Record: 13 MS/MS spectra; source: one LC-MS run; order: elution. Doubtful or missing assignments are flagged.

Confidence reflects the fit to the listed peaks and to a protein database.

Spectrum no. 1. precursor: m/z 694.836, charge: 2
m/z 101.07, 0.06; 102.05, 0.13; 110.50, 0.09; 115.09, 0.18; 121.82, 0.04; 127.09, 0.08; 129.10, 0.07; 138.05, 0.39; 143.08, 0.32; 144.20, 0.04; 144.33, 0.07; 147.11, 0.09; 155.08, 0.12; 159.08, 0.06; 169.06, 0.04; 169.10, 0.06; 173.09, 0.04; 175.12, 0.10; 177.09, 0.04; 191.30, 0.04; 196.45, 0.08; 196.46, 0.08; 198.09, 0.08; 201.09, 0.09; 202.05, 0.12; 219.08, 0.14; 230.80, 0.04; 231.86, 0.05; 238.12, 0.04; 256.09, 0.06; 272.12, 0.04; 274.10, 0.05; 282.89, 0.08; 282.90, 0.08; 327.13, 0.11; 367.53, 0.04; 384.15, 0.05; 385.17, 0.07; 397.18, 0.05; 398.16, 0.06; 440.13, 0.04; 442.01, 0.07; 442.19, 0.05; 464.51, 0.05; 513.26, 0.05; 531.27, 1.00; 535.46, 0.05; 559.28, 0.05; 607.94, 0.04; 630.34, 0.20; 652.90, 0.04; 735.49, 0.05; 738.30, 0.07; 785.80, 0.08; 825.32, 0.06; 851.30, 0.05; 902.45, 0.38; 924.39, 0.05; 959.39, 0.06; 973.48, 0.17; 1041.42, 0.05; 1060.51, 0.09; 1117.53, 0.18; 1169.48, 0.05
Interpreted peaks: y_1 (147.11); y_5 (531.27); y_6 (630.34); y_9 (902.45); y_10 (973.48); y_11 (1060.51); y_12 (1117.53); b_2 (143.08); b_3 (272.12); y_1-H2O (129.10); y_5-H2O (513.26); b_5-H2O (398.16); a_2 (115.09); int. SA (159.08); int. AE-CO (173.09); int. AE (201.09); int. EGS-H2O (256.09); int. EGS (274.10); int. PSAE (385.17); Q immonium (101.07); E immonium (102.05)
Putative peptide: AAEGSAGSQVPSAEK
Estimated probability: 0.99
Elemental formula: C56H93N17O24
Neutral mass: 1387.657 Da

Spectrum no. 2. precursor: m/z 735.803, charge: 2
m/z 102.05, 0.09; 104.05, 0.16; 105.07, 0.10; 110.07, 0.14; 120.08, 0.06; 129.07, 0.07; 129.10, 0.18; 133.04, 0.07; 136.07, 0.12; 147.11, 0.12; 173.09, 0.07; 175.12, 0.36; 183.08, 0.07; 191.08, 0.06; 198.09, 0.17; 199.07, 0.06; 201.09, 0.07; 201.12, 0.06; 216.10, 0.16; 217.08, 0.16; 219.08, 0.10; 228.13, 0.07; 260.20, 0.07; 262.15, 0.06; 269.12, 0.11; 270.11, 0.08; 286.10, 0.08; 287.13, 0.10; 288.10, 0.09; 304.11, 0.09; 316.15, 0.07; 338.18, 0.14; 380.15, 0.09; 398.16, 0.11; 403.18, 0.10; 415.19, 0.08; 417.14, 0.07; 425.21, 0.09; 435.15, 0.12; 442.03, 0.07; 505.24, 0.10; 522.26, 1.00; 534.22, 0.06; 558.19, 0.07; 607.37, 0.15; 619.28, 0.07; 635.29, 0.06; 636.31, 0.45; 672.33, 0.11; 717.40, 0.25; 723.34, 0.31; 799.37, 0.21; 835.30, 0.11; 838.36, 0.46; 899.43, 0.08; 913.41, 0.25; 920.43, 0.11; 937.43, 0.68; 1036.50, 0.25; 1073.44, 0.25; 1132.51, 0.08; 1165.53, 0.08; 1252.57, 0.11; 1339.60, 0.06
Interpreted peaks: y_1 (175.12); y_2 (338.18); y_3 (425.21); y_4 (522.26); y_5 (636.31); y_6 (799.37); y_7 (913.41); y_8 (1073.44); b_2 (183.08); b_3 (270.11); b_4 (398.16); b_5 (558.19); b_7 (835.30); y_4-NH3 (505.24); y_5-NH3 (619.28); b_4-H2O (380.15); int. ASQ-H2O (269.12); int. ASQ (287.13); C(cam) immonium (133.04); Y immonium (136.07)
Putative peptide: (-17.03)-QASQC(+57.02)NYNPSYR
Estimated probability: 0.90
Elemental formula: C61H87N19O22S
Neutral mass: 1469.591 Da
Further peaks fit a co-eluting peptide: MSSEVVDSNPYSR/2 at m/z 735.83, with b_2 (219.08); y_2 (262.15); b_4 (435.15); b_5 (534.22); y_6 (723.34); y_7 (838.36); y_8 (937.43); y_9 (1036.50); y_11 (1252.57); y_12 (1339.60)

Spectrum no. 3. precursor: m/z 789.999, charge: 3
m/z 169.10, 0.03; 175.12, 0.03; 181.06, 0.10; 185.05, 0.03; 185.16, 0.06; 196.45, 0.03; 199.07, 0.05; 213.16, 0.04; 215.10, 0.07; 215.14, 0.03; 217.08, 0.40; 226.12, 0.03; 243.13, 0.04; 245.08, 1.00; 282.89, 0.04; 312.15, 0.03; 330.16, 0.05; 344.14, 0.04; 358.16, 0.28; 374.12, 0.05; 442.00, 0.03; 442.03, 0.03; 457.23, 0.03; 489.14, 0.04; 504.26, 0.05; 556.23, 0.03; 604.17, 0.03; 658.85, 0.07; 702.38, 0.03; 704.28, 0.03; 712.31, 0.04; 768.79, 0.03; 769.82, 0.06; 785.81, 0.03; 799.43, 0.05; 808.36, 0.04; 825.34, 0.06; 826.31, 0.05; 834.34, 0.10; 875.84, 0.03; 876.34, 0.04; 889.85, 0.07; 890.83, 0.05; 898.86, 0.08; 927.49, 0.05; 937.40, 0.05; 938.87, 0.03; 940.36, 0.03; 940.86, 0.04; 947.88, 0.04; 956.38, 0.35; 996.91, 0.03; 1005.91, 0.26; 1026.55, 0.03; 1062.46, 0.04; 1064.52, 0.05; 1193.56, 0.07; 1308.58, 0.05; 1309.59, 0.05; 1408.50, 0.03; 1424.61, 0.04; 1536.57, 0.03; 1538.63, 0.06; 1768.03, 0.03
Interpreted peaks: y_4 (504.26); y_9 (1064.52); y_10 (1193.56); y_11 (1308.58); y_12++ (712.31); y_13 (1538.63); y_13++ (769.82); y_14++ (834.34); y_15++ (898.86); y_16++ (956.38); y_17++ (1005.91); y_18++ (1062.46); b_2 (245.08); b_3 (358.16); b_4 (457.23); b_17++ (996.91); y_2-H2O (243.13); y_14-H2O++ (825.34); y_15-H2O++ (889.85); a_2 (217.08); a_3 (330.16); int. IV-CO (185.16); int. IV (213.16); int. VD (215.10); int. VDE (344.14); int. DEE (374.12); int. DEED (489.14); y_11 iso1 (1309.59)
Putative peptide: DEIVDEEDDDESTRTDKDEL
Estimated probability: 0.50
Not ruled out: DEIVDEEDDDESTRTDKDEI, 0.50
Neutral mass: 2366.975 Da

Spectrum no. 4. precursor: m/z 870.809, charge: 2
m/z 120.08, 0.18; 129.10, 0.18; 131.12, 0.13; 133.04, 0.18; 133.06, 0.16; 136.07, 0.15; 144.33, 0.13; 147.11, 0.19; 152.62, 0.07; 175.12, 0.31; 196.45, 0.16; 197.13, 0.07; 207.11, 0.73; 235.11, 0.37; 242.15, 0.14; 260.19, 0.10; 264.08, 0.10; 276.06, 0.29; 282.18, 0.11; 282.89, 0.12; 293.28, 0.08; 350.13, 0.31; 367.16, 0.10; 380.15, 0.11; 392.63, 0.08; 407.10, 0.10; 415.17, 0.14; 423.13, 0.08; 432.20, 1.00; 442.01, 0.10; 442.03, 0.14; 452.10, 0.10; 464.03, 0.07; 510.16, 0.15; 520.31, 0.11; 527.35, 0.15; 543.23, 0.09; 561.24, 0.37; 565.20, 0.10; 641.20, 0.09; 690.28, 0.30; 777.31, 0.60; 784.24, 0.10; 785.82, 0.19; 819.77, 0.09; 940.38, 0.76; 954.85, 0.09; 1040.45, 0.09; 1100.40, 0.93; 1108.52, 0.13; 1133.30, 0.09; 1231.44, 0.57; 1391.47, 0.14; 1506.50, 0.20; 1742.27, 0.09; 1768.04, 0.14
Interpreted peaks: y_1 (175.12); y_3 (432.20); y_4 (561.24); y_5 (690.28); y_6 (777.31); y_7 (940.38); y_8 (1100.40); y_9 (1231.44); y_10 (1391.47); y_11 (1506.50); b_2 (235.11); b_3 (350.13); b_4 (510.16); b_5 (641.20); y_3-NH3 (415.17); y_4-H2O (543.23); y_6-H2O++ (380.15); a_2 (207.11); int. DC(+57.02) (276.06); int. DC(+57.02)M (407.10); int. FDC(+57.02) (423.13); int. C(+57.02)MC(+57.02) (452.10); F immonium (120.08); C(cam) immonium (133.04); Y immonium (136.07)
Putative peptide: SFDC(+57.02)MC(+57.02)YSEEPC(+57.02)R
Estimated probability: 0.99
Elemental formula: C69H101N19O26S4
Neutral mass: 1739.603 Da

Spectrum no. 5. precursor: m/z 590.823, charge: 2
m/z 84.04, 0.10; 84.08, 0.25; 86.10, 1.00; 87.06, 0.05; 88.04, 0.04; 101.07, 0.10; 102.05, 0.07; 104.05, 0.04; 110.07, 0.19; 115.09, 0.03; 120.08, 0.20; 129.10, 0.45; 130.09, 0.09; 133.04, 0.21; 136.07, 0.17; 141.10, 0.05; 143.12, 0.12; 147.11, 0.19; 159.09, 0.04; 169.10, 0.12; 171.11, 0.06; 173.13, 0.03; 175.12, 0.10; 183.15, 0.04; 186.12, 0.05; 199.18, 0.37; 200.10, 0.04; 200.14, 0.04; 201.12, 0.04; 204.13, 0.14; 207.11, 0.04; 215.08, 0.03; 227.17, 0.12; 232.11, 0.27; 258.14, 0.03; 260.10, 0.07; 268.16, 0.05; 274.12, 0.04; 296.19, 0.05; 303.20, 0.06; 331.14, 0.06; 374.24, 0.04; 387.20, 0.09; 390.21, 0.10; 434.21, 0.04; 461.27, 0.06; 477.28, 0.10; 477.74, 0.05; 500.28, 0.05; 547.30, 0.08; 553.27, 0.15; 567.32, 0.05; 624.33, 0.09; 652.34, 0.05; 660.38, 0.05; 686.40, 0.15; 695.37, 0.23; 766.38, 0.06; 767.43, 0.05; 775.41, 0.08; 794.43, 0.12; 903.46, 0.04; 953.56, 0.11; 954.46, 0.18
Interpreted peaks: y_1 (147.11); y_2 (204.13); y_3 (303.20); y_4 (374.24); y_5 (461.27); y_6 (624.33); y_7 (695.37); y_8 (794.43); y_9 (954.46); y_9++ (477.74); b_2 (227.17); b_3 (387.20); y_1-H2O (129.10); y_1-NH3 (130.09); y_2-H2O (186.12); a_2 (199.18); int. VA-CO (143.12); int. VA (171.11); int. C(+57.02)V-CO (232.11); int. SAV (258.14); int. C(+57.02)V (260.10); int. LC(+57.02) (274.12); int. C(+57.02)VA (331.14); K-NH3 immonium (84.08); L/I immonium (86.10); C(cam) immonium (133.04); Y immonium (136.07)
Putative peptide: LLC(+57.02)VAYSAVGK
Estimated probability: 0.99
Elemental formula: C53H89N13O15S
Neutral mass: 1179.631 Da

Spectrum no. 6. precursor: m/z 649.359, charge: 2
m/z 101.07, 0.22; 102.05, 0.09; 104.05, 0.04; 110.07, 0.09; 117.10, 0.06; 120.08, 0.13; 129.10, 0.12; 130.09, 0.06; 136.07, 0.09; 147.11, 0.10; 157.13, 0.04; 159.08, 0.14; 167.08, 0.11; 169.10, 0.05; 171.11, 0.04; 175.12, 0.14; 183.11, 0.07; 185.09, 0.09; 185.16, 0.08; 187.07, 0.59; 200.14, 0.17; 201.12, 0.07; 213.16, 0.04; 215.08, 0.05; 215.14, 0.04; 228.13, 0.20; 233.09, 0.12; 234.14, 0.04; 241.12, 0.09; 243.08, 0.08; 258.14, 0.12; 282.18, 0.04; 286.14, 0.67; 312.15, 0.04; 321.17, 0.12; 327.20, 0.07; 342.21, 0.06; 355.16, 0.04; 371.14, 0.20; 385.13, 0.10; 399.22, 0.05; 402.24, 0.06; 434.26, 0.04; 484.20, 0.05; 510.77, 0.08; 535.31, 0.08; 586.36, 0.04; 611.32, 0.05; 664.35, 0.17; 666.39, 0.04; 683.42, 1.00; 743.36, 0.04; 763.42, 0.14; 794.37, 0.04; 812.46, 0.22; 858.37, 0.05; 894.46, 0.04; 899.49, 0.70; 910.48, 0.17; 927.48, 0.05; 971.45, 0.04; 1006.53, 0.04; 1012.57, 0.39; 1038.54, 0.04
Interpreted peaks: y_1 (175.12); y_3 (402.24); y_5 (586.36); y_6 (683.42); y_6++ (342.21); y_7 (812.46); y_8 (899.49); y_9 (1012.57); b_2 (187.07); b_3 (286.14); b_4 (399.22); y_6-NH3 (666.39); a_2 (159.08); a_3 (258.14); int. PA (169.10); int. AV (171.11); int. LS-H2O (183.11); int. VL-CO (185.16); int. QV-CO (200.14); int. LS (201.12); int. VL (213.16); int. QV (228.13); int. PAI (282.18); Q immonium (101.07); E immonium (102.05)
Putative peptide: DAVLSEPAIQVR
Estimated probability: 0.99
Elemental formula: C56H96N16O19
Neutral mass: 1296.703 Da
Further peaks fit a co-eluting peptide: EMQFVETISSK/2 at m/z 649.82, with y_1 (147.11); y_2 (234.14); y_3 (321.17); y_4 (434.26); y_5 (535.31); y_6 (664.35); y_7 (763.42); y_8 (910.48); y_9 (1038.54)

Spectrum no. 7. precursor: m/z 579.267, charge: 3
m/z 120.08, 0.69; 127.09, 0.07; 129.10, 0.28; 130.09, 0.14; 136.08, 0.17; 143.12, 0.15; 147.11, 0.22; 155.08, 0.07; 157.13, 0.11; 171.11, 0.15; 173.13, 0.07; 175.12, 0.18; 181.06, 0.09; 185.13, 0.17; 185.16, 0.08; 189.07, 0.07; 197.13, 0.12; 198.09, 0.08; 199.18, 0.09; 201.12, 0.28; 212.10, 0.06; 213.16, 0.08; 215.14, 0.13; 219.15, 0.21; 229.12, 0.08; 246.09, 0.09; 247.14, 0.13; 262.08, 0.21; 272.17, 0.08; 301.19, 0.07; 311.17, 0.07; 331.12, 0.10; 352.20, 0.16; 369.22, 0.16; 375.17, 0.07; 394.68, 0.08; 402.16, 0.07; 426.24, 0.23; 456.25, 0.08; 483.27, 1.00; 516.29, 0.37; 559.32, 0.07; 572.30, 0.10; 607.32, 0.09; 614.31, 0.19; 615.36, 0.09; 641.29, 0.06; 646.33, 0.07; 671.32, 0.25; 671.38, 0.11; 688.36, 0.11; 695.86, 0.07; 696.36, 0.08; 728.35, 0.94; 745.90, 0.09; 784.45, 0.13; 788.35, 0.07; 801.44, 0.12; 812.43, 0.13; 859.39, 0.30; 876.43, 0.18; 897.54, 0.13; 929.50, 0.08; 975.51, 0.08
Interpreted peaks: y_1 (175.12); y_2 (272.17); y_3 (369.22); y_4 (426.24); y_5 (483.27); y_6 (614.31); y_7 (671.32); y_8 (728.35); y_9 (859.39); b_2 (171.11); y_3-NH3 (352.20); b_8-H2O (788.35); a_2 (143.12); int. GP-CO (127.09); int. GP (155.08); int. MG (189.07); int. GGP (212.10); int. MGG (246.09); int. TND (331.12); int. ATND (402.16); F immonium (120.08)
Putative peptide: VATNDAFSAMGGMGGPPR
Estimated probability: 0.99
Elemental formula: C72H114N22O24S2
Neutral mass: 1734.779 Da
Further peaks fit a co-eluting peptide: NM(+15.99)LLVGVDGPK/2 at m/z 579.81, with y_1 (147.11); b_2 (262.08); y_3 (301.19); b_3 (375.17); y_6 (572.30); y_8 (784.45); y_9 (897.54)

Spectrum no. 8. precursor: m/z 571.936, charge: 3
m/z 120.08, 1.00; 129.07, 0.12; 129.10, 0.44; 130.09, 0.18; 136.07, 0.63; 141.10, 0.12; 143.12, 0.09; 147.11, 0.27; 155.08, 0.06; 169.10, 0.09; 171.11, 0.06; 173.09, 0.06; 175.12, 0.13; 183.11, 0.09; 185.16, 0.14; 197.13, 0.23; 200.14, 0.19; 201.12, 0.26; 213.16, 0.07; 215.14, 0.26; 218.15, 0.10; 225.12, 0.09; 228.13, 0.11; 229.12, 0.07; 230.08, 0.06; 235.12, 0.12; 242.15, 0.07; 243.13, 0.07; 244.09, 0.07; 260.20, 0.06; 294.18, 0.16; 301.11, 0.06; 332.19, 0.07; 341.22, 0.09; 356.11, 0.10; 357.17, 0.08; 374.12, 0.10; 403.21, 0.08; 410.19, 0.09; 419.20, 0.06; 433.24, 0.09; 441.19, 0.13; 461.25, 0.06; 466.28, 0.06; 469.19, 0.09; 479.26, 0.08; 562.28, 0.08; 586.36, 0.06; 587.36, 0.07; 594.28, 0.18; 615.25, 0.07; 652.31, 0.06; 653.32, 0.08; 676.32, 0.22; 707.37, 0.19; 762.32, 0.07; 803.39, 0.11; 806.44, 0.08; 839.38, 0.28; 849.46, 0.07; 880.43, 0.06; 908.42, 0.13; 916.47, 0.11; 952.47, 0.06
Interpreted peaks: y_1 (147.11); y_2 (218.15); y_4 (433.24); y_5 (562.28); y_6 (676.32); y_7 (839.38); y_8 (952.47); b_3 (374.12); b_5 (615.25); b_6 (762.32); y_1-H2O (129.10); y_1-NH3 (130.09); y_2-H2O (200.14); y_2-NH3 (201.12); b_3-H2O (356.11); b_4-H2O (469.19); int. TA-H2O (155.08); int. TA (173.09); int. DI (229.12); int. IQ (242.15); int. NE (244.09); int. DIQ (357.17); F immonium (120.08); Y immonium (136.07)
Putative peptide: EEDIQFLYNENTAK
Estimated probability: 0.99
Elemental formula: C75H112N18O28
Neutral mass: 1712.786 Da

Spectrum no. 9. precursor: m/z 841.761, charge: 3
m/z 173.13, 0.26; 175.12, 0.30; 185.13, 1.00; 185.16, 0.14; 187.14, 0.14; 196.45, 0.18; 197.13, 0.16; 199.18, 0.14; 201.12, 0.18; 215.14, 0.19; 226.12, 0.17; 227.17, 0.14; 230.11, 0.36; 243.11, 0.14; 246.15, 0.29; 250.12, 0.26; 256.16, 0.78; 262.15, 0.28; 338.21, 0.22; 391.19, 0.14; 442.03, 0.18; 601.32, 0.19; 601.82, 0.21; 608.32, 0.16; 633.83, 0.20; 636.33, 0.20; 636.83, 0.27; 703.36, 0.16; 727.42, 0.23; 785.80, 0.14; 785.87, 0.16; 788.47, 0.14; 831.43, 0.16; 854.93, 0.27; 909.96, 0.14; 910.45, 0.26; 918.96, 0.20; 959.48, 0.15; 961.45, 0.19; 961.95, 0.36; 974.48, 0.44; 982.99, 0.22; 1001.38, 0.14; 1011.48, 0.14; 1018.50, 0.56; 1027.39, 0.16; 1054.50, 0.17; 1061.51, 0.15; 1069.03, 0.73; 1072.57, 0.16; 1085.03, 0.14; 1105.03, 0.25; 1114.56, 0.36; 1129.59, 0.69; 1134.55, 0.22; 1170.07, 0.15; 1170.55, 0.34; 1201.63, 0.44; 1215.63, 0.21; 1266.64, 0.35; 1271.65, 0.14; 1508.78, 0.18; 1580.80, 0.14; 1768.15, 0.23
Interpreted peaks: y_1 (175.12); y_2 (262.15); y_3 (391.19); y_7 (831.43); y_8 (959.48); y_9 (1072.57); y_10 (1129.59); y_11 (1266.64); y_11++ (633.83); y_13 (1508.78); y_15++ (854.93); y_16++ (918.96); y_17++ (982.99); y_18++ (1018.50); y_19++ (1069.03); y_20++ (1134.55); y_21++ (1170.07); b_2 (185.13); b_3 (256.16); y_16-H2O++ (909.96); y_16-NH3++ (910.45); y_17-NH3++ (974.48)
Putative peptide: LAAMTAQQEAELHGLQQQLAESR
Estimated probability: 0.99
Elemental formula: C105H175N33O37S
Neutral mass: 2522.261 Da

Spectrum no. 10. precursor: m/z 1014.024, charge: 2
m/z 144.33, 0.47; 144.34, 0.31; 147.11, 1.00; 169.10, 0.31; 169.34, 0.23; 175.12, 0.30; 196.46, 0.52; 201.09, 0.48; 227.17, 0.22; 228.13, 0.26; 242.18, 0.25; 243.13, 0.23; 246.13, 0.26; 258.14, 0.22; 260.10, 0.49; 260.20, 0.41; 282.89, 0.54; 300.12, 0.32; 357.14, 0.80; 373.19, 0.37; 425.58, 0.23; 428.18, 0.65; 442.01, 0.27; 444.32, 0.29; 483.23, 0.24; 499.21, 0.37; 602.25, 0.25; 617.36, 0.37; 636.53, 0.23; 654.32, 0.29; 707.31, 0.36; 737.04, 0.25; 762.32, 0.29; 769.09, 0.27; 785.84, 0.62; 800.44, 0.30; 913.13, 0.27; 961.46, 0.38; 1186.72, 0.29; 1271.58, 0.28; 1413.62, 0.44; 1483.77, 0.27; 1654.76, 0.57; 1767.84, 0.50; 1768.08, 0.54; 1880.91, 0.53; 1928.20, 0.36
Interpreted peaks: y_1 (147.11); y_2 (260.20); y_4 (444.32); b_3 (300.12); b_4 (357.14); b_5 (428.18); b_6 (499.21); b_14 (1413.62); b_14++ (707.31); b_17 (1654.76); b_18 (1767.84); b_19 (1880.91); y_2-H2O (242.18)
Putative peptide: (+42.01)-AEGGAADLDTQRGEVAALLK
Estimated probability: 0.90
Elemental formula: C85H143N25O32
Neutral mass: 2026.033 Da

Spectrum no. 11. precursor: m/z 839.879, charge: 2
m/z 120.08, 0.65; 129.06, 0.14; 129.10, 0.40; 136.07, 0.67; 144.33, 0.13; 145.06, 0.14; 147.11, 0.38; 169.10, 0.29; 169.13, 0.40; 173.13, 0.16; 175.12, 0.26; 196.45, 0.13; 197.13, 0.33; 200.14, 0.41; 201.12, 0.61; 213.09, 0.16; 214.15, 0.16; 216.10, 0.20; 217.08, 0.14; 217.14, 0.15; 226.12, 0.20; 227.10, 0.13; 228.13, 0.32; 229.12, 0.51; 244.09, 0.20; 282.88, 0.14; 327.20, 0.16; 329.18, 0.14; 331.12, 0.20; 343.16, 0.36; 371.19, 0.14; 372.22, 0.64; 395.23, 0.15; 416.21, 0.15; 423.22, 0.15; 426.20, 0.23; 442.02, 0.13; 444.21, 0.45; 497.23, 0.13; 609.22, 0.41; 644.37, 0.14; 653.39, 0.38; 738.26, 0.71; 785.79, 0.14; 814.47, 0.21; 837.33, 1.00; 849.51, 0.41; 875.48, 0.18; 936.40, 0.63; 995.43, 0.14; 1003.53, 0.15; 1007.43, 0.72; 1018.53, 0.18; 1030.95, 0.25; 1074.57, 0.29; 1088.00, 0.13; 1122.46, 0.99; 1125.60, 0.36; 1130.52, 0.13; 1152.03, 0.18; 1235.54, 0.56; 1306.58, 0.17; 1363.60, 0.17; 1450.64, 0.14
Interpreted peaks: y_1 (175.12); y_4 (609.22); y_5 (738.26); y_6 (837.33); y_7 (936.40); y_8 (1007.43); y_9 (1122.46); y_10 (1235.54); y_11 (1306.58); y_12 (1363.60); y_13 (1450.64); b_2 (229.12); b_5 (444.21); b_5-H2O (426.20); a_2 (201.12); a_5 (416.21); int. SGA (216.10); int. LSGA (329.18); int. ALDA (371.19)
Putative peptide: DLSGALDAVVEC(+57.02)C(+57.02)NR
Estimated probability: 0.99
Elemental formula: C66H111N21O26S2
Neutral mass: 1677.743 Da

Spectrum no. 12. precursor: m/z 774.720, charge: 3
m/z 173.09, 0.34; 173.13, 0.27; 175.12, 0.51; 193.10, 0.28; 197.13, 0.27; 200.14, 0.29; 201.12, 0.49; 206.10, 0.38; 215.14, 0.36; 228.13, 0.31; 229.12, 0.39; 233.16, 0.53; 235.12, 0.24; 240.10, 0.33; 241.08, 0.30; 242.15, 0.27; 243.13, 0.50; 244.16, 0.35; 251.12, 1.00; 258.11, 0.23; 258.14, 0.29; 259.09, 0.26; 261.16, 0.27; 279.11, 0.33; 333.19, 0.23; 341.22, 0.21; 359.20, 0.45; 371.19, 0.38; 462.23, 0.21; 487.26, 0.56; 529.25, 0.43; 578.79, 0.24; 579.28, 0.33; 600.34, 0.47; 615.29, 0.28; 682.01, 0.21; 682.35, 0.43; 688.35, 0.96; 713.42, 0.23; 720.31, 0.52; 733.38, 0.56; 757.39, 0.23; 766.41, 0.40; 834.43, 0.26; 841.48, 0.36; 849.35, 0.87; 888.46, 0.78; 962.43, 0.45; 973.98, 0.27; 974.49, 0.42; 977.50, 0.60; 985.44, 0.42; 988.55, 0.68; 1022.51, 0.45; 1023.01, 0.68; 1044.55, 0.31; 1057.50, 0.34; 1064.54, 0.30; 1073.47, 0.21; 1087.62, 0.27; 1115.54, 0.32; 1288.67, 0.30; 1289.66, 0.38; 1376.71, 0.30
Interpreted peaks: y_6 (688.35); y_8 (888.46); y_10 (1044.55); y_18++ (973.98); y_19++ (1022.51); y_19+++ (682.01); b_2 (279.11); y_2-H2O (258.14); a_2 (251.12); y_19+++ iso1 (682.35); y_18++ iso1 (974.49); y_19++ iso1 (1023.01)
Putative peptide: MFPPDRNSIGYGVLSPSDLEK
Estimated probability: 0.90
Elemental formula: C103H160N26O33S
Neutral mass: 2321.138 Da

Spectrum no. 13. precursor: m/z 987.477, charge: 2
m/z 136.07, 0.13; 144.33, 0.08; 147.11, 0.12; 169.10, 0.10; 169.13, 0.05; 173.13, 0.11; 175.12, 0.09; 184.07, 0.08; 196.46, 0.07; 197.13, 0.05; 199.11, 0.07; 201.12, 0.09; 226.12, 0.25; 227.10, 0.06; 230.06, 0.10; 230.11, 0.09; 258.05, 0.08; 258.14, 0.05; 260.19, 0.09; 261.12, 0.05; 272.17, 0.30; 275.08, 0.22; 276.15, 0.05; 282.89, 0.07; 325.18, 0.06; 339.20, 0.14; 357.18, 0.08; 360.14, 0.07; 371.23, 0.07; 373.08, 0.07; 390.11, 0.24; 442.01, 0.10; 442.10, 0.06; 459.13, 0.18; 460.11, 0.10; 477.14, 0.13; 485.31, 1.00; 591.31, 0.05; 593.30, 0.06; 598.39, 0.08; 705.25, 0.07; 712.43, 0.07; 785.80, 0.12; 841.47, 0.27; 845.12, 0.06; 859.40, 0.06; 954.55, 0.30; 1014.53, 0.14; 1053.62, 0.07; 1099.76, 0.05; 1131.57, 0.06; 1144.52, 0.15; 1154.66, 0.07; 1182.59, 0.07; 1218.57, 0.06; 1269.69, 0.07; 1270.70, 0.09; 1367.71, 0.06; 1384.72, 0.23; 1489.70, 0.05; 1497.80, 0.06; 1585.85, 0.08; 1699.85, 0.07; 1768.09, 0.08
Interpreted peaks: y_1 (147.11); y_2 (260.19); y_4 (485.31); y_5 (598.39); y_6 (712.43); y_7 (841.47); y_8 (954.55); y_9 (1053.62); y_10 (1154.66); y_11 (1269.69); y_12 (1384.72); y_13 (1497.80); y_15 (1699.85); b_2 (275.08); b_3 (390.11); b_4 (477.14); b_6 (705.25); y_3-NH3 (371.23); y_12-NH3 (1367.71); b_2-NH3 (258.05); b_3-NH3 (373.08); b_4-H2O (459.13); b_4-NH3 (460.11); int. SL-CO (173.13); int. SL (201.12); int. PQ (226.12); int. NLP (325.18); int. LPQ (339.20); int. IEN (357.18)
Putative peptide: C(+57.02)NDSLDDTVIENLPQIK
Estimated probability: 0.99
Elemental formula: C82H136N22O32S
Neutral mass: 1972.939 Da

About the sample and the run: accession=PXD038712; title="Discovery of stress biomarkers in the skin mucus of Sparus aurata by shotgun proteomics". Sample organism: Sparus aurata. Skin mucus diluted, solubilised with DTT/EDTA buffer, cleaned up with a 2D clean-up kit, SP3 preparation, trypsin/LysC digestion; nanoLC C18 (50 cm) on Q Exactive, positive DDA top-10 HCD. Experimental condition: material: skin mucus; treatment: repeated net-handling. Proteolytic enzyme: trypsin. Acquired on Q Exactive.